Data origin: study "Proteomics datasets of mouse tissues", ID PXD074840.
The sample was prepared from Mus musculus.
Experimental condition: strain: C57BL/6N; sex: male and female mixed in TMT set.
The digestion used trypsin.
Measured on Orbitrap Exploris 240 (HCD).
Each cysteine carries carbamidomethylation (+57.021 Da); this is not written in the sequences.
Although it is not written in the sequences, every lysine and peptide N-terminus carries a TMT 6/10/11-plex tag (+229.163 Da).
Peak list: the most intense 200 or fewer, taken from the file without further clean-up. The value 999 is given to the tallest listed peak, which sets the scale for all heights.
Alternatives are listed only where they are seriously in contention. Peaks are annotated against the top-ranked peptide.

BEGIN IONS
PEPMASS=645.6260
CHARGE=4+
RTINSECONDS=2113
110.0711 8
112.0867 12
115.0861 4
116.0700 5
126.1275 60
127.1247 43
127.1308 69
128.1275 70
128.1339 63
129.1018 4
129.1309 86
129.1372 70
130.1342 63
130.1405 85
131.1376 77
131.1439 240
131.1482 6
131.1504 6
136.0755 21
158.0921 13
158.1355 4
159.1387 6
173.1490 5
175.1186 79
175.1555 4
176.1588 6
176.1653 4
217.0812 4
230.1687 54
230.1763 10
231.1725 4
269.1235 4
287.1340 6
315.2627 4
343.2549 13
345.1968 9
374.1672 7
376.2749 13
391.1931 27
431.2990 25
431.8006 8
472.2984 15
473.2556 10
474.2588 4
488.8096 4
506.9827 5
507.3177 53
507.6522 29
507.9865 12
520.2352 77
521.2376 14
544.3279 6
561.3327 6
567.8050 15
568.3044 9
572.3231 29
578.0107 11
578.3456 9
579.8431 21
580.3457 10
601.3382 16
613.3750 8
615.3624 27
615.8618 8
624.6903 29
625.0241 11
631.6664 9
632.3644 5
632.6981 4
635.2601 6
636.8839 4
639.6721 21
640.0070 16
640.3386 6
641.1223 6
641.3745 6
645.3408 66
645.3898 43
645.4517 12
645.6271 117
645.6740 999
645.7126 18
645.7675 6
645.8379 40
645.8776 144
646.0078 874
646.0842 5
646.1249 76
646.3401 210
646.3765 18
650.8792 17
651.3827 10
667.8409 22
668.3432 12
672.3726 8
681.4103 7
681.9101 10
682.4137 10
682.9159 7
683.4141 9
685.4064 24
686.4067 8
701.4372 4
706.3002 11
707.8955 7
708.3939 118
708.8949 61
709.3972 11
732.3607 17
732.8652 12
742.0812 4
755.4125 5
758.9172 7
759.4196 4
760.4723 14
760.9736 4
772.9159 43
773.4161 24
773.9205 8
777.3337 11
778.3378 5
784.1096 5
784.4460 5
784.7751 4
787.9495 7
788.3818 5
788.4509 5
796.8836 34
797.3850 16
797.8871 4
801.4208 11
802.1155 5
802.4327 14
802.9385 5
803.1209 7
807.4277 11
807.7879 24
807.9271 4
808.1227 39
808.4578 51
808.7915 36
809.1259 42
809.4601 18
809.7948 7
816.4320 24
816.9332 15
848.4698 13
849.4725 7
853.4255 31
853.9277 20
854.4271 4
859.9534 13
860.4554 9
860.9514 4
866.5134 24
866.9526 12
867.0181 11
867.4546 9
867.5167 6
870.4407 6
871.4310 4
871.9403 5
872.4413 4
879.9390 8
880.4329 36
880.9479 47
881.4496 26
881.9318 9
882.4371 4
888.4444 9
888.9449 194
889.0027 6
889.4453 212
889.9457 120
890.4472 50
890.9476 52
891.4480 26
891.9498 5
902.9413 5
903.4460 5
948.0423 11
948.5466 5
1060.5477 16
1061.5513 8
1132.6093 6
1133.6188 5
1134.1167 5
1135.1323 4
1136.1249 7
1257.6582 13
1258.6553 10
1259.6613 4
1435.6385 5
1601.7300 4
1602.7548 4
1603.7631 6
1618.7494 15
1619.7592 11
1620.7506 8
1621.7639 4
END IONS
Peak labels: y1 +K = 376.2749, y3^2 +QK = 431.2990, y4^2 +D = 488.8096, y7^2 +GKE = 760.4723, y7^3 = 507.3177, y9^2 +PD = 866.5134, y9^3 = 578.0107, y10^2 +Y = 948.0423, y10^3 = 632.3644, b1 +D = 345.1968, b2 +Q = 473.2556, b3 +V = 572.3231, b4 +I = 685.4064, b5 +Y = 848.4698, b7 +PD = 1060.5477, b10^2 +GKE = 802.4327, b11^2 +D = 859.9534, a3 = 544.3279, precursor-H2O^4 = 641.1223, precursor-NH3^4 = 641.3745, precursor^4 = 645.6271, immonium Y = 136.0755, tag ion = 230.1687, reporter ion = 126.1275, reporter ion = 127.1247, reporter ion = 127.1308, reporter ion = 128.1275, reporter ion = 128.1339, reporter ion = 129.1309, reporter ion = 129.1372, reporter ion = 130.1342, reporter ion = 130.1405, reporter ion = 131.1376, reporter ion = 131.1439, reporter ion = 131.1482, reporter ion = 131.1504, tag ion iso1 = 231.1725, y3^2 iso1 = 431.8006, b2 iso1 = 474.2588, y7^3 iso1 = 507.6522, y7^3 iso2 = 507.9865, y9^3 iso1 = 578.3456, y10^3 iso1 = 632.6981, b4 iso1 = 686.4067, y7^2 iso1 = 760.9736, b10^2 iso1 = 802.9385, b5 iso1 = 849.4725, b11^2 iso1 = 860.4554, b11^2 iso2 = 860.9514, y9^2 iso1 = 867.0181, y9^2 iso2 = 867.5167, y10^2 iso1 = 948.5466, b7 iso1 = 1061.5513
Leading candidate: DQVIYPDGKEDQKK
Match probability: 99%
Other possibilities: none
Formula: C104[13C]16H195N23[15N]4O34 | Monoisotopic mass: 2578.4778 Da | Share of listed intensity explained: 24% | Bonds covered: 9 of 13 | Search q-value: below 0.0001 | From protein: ATP-binding cassette sub-family D member 3 (Abcd3, P55096) | Protein positions: 521-534 | Species: Mus musculus | Order taken from the database: P6-D7, G8-E10, Q12-K13